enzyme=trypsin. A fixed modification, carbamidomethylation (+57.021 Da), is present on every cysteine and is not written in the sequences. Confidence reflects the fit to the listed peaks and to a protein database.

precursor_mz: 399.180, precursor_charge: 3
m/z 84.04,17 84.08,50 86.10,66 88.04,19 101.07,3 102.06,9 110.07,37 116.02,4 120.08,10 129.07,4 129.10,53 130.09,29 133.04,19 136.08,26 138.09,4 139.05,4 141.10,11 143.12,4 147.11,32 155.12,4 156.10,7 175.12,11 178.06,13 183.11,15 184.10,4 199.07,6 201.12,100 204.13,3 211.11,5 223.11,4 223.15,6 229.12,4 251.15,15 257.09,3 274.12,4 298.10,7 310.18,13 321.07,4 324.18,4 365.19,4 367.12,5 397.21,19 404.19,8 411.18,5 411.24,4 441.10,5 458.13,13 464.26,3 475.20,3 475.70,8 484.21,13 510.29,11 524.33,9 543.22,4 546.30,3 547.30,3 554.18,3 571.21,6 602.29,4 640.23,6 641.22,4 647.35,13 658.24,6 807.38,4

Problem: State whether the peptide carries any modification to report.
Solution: No, there is none to report.

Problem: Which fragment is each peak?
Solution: 84.08 [Imm-K-NH3], 86.10 [Imm-L/I], 88.04 [a1], 110.07 [Imm-H], 129.10 [y1-H2O], 130.09 [y1-NH3], 133.04 [Imm-C(cam)], 136.08 [Imm-Y], 147.11 [y1], 201.12 [a2], 211.11 [b2-H2O], 223.15 [int HL-CO], 229.12 [b2], 251.15 [int HL], 274.12 [int LC], 298.10 [int CH], 310.18 [y2], 321.07 [int CC], 324.18 [y5++], 397.21 [y3], 404.19 [y6++], 411.18 [int CHL], 458.13 [int CCH], 475.20 [y7-H2O++], 475.70 [y7-NH3++], 484.21 [y7++], 510.29 [y4], 571.21 [int LCCH], 647.35 [y5], 807.38 [y6]

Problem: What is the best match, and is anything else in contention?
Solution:
#1 DLCCHLSYK, probability 99%